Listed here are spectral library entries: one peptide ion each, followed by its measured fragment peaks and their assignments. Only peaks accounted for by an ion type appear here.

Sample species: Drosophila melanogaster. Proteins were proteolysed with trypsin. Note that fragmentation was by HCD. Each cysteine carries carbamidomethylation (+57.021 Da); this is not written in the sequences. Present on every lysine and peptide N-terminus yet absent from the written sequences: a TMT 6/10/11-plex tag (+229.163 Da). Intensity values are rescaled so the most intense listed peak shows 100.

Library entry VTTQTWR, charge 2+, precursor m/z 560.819
> 112.09 16 <immonium R-17>;
> 158.09 33 <y(1)-17>;
> 159.09 44 <immonium W>;
> 175.12 90 <y(1)>;
> 230.17 100 <whole tag>;
> 301.24 15 <a(1)>;
> 329.24 13 <b(1)>;
> 344.17 8 <y(2)-17>;
> 430.29 10 <b(2)>;
> 531.34 14 <b(3)>;
> 590.30 8 <y(4)>;
> 631.40 8 <a(4)>;
> 659.39 22 <b(4)>;
> 760.44 12 <b(5)>;
> 792.40 15 <y(6)>
How sure: 99%

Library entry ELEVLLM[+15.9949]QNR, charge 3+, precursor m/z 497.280
> 112.09 8 <immonium R-17>;
> 158.09 9 <y(1)-17>;
> 175.12 32 <y(1)>;
> 230.17 50 <whole tag>;
> 272.14 17 <y(2)-17>;
> 289.16 9 <y(2)>;
> 331.22 10 <a(1)>;
> 359.21 40 <b(1)>;
> 400.19 13 <y(3)-17>;
> 417.22 16 <y(3)>;
> 444.30 11 <a(2)>;
> 472.30 38 <b(2)>;
> 500.26 23 <y(4)-64>;
> 564.26 14 <y(4)>;
> 573.35 22 <a(3)>;
> 601.34 100 <b(3)>;
> 613.34 40 <y(5)-64>;
> 672.41 8 <a(4)>;
> 677.34 8 <y(5)>;
> 700.41 28 <b(4)>;
> 726.43 7 <y(6)-64>
How sure: 99%

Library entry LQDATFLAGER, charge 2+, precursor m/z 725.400
> 120.08 74 <immonium F>;
> 158.09 24 <y(1)-17>;
> 175.12 58 <y(1)>;
> 230.17 100 <whole tag>;
> 315.13 14 <internal-QDA>;
> 315.26 22 <a(1)>;
> 343.25 20 <b(1)>;
> 586.34 47 <b(3)>;
> 657.38 29 <b(4)>;
> 692.37 13 <y(6)>;
> 740.41 17 <b(5)-18>;
> 758.43 32 <b(5)>;
> 864.46 45 <y(8)>;
> 905.50 17 <b(6)>
How sure: 99%

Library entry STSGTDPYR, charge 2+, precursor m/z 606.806
> 112.09 5 <immonium R-17>;
> 136.08 17 <immonium Y>;
> 158.09 16 <y(1)-17>;
> 175.12 82 <y(1)>;
> 230.17 35 <whole tag>;
> 233.13 29 <internal-PY-28>;
> 261.12 11 <internal-PY>;
> 289.21 7 <a(1)>;
> 317.20 14 <b(1)>;
> 321.16 26 <y(2)-17>;
> 338.18 5 <y(2)>;
> 390.25 6 <a(2)>;
> 417.22 4 <y(3)-18>;
> 418.21 26 <y(3)-17>;
> 418.25 6 <b(2)>;
> 435.23 100 <y(3)>;
> 477.29 5 <a(3)>;
> 505.28 8 <b(3)>;
> 533.23 4 <y(4)-17>;
> 562.30 6 <b(4)>;
> 635.36 5 <a(5)>;
> 645.34 4 <b(5)-18>;
> 663.35 6 <b(5)>;
> 760.37 3 <b(6)-18>;
> 778.38 29 <b(6)>
How sure: 99%